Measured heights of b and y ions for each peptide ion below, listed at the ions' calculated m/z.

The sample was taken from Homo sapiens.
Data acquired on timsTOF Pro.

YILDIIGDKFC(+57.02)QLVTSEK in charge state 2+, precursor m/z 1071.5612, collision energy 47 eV
276.155 40 y2
277.155 28 b2
363.187 36 y3
390.239 57 b3
464.235 31 y4
505.266 100 b4
563.304 27 y5
618.350 28 b5
676.388 13 y6
731.434 15 b6
788.455 20 b7
964.477 20 y8
1031.577 6 b9
1111.545 13 y9
1178.646 6 b10
1239.640 32 y10
1411.689 25 y12
1524.773 13 y13
1637.857 13 y14

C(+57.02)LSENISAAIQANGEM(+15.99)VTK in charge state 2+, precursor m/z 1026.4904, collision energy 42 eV
490.197 100 b4
494.264 43 y4
623.307 36 y5
680.328 55 y6
717.324 68 b6
865.408 47 y8
875.393 49 b8
946.430 37 b9
993.467 61 y9
1106.551 63 y10
1177.588 39 y11
1335.657 53 y13
1558.717 13 b15

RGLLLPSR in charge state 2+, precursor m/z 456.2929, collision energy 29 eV
327.214 43 b3
359.204 85 y3
440.298 100 b4
472.288 48 y4
553.382 51 b5
585.372 56 y5
698.456 57 y6
737.467 44 b7
755.477 77 y7

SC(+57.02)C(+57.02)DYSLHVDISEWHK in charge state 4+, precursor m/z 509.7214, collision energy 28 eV
248.070 47 b2
284.172 35 y2
343.666 36 y5(2+)
400.208 43 y6(2+)
408.101 34 b3
470.251 32 y3
507.256 37 y8(2+)
523.128 33 b4
575.786 100 y9(2+)
599.294 77 y4
619.234 45 b10(2+)
632.328 14 y10(2+)
675.844 53 y11(2+)
686.191 36 b5
686.326 52 y5
757.375 38 y12(2+)
799.410 46 y6
814.889 39 y13(2+)
914.437 56 y7
1013.505 57 y8
1122.434 29 b9
1150.564 18 y9
1237.461 20 b10

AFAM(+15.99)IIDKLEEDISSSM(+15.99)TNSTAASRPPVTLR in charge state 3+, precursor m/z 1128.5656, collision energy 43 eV
290.150 79 b3
437.185 27 b4
534.320 58 y10(2+)
550.269 100 b5
663.353 43 b6
682.425 59 y6
685.381 53 y13(2+)
778.380 11 b7
996.513 47 y19(2+)
1148.602 11 b10
1303.658 41 y24(2+)
1351.636 66 b25(2+)
1417.714 57 y26(2+)

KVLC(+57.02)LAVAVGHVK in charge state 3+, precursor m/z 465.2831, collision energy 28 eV
228.171 20 b2
246.181 11 y2
270.169 36 y5(2+)
305.687 19 y6(2+)
307.688 43 b5(2+)
341.255 32 b3
343.207 35 b6(2+)
355.221 22 y7(2+)
383.240 28 y3
440.262 100 y4
501.285 98 b4
527.297 15 y10(2+)
539.330 95 y5
574.834 10 b11(2+)
610.367 82 y6
614.369 62 b5
633.374 21 y12(2+)
685.407 52 b6
709.436 97 y7
780.473 19 y8
784.475 36 b7
855.512 9 b8
893.557 9 y9
1011.602 8 b10
1053.587 16 y10

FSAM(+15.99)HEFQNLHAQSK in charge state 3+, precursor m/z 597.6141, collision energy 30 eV
234.145 50 y2
235.108 100 b2
362.203 38 y3
399.217 62 y7(2+)
433.241 89 y4
453.180 38 b4
536.780 33 y9(2+)
554.729 50 b9(2+)
570.299 80 y5
590.239 9 b5
601.302 65 y10(2+)
611.271 43 b10(2+)
669.831 52 y11(2+)
683.383 44 y6
743.349 100 y12(2+)
778.867 39 y13(2+)
797.426 35 y7
822.383 62 y14(2+)
822.865 61 b14(2+)
866.350 22 b7
925.485 33 y8
1072.553 10 y9
1201.596 39 y10

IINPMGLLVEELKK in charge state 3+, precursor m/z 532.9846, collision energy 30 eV
275.208 11 y2
373.226 100 y6(2+)
517.334 29 y4
569.312 10 b5
580.341 87 y10(2+)
626.333 47 b6
628.868 54 y11(2+)
646.377 10 y5
685.889 69 y12(2+)
745.445 93 y6
971.614 44 y8
1028.635 23 y9

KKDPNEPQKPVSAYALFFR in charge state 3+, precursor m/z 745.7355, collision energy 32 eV
372.224 62 b3
405.211 93 b7(2+)
469.256 94 y3
533.288 88 b9(2+)
585.819 85 y10(2+)
631.349 69 b11(2+)
649.866 50 y11(2+)
653.377 37 y5
674.865 60 b12(2+)
710.383 87 b13(2+)
712.362 56 b6
762.422 85 y13(2+)
816.440 45 y6
883.965 79 y15(2+)
887.477 95 y7
932.491 76 y16(2+)
937.474 57 b8
974.509 12 y8
990.005 72 y17(2+)
1054.052 100 y18(2+)
1065.569 28 b9
1073.578 28 y9
1170.631 72 y10

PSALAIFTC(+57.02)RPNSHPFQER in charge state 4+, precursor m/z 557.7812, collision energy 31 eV
256.129 22 b3
338.674 36 y5(2+)
369.213 33 b4
407.204 27 y6(2+)
432.220 16 y3
440.250 18 b5
553.334 40 b6
559.295 42 b10(2+)
579.289 53 y4
676.341 100 y5
714.333 20 y11(2+)
764.857 25 y12(2+)
801.451 37 b8
813.400 14 y6
838.392 36 y13(2+)
894.934 9 y14(2+)
930.452 34 y15(2+)
986.994 22 y16(2+)
1014.475 33 y8
1111.528 9 y9

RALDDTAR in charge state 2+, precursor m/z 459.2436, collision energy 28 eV
246.156 34 y2
341.230 30 b3
347.204 46 y3
456.257 49 b4
462.231 53 y4
571.283 100 b5
577.258 25 y5
672.331 15 b6
690.342 38 y6
743.368 38 b7
761.379 20 y7